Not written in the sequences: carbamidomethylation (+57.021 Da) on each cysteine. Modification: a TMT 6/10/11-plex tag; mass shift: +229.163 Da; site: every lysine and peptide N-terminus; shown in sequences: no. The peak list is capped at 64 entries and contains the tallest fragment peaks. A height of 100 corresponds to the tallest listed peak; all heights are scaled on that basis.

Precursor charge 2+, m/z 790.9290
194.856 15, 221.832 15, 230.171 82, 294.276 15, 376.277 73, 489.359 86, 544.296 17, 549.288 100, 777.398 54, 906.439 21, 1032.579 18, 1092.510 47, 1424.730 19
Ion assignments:
376.277 → y1 +K
489.359 → y2 +L
1032.579 → y7
549.288 → b3 +GFD
777.398 → b5 +ID
906.439 → b6 +E
1092.510 → b8 +AD
230.171 → cleaved tag
Peptide matches:
  GFDIDEADLK (99%)
Elemental formula: C65[13C]8H115N13[15N]2O23
Calculated mass: 1579.8499 Da
Error: -4.1 ppm
Explained intensity: 85%
Bond coverage: 5 of 9
Measured neutral mass: 1579.843 Da
Peptide ends: one end was not made by the enzyme
Order not shown by the fragments: G1-D3, I4-D5, A7-D8

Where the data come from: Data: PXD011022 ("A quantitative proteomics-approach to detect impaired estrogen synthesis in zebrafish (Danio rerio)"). Derived from Danio rerio. Sample details: material: liver; time: 21 days exposure. Proteins were proteolysed with trypsin. Instrument | Q Exactive.